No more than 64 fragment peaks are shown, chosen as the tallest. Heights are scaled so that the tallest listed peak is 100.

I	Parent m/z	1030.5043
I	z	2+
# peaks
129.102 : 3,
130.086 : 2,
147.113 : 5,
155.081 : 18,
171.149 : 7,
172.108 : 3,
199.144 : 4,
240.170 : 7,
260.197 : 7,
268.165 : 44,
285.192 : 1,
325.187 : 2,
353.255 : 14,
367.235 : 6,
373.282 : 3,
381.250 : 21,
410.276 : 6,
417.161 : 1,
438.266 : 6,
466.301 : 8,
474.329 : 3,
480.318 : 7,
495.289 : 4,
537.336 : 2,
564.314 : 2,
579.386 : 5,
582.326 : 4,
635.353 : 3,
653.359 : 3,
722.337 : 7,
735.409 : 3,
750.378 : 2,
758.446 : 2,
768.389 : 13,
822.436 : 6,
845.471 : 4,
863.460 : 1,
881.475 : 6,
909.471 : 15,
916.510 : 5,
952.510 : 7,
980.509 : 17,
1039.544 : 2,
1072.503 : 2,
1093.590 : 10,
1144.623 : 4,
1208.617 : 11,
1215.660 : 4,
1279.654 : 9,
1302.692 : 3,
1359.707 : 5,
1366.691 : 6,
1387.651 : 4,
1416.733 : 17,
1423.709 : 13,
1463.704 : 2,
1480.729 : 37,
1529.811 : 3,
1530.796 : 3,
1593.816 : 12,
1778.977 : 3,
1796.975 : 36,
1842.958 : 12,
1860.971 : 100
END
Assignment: SVDDITMLLHNVPYGEEK
Match probability: 60%
Other contenders: something unlisted, probability 40%
Interpreted peaks:
ion	m/z
y6+	722.337
y1+	147.113
y1-H2O+	129.102
y9+	1072.503
y1-NH3+	130.086
b4+	417.161

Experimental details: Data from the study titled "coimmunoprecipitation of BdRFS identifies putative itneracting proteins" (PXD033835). The analysed material came from Brachypodium distachyon. Experimental condition: material: leaf; health: healthy; extract: co-immunoprecipitation eluate, in-gel trypsin digest. The digesting enzyme was trypsin. The measurements were made on Q Exactive HF. The peak lists were processed by MaxQuant, which moves fragments of known charge to their 1+ m/z.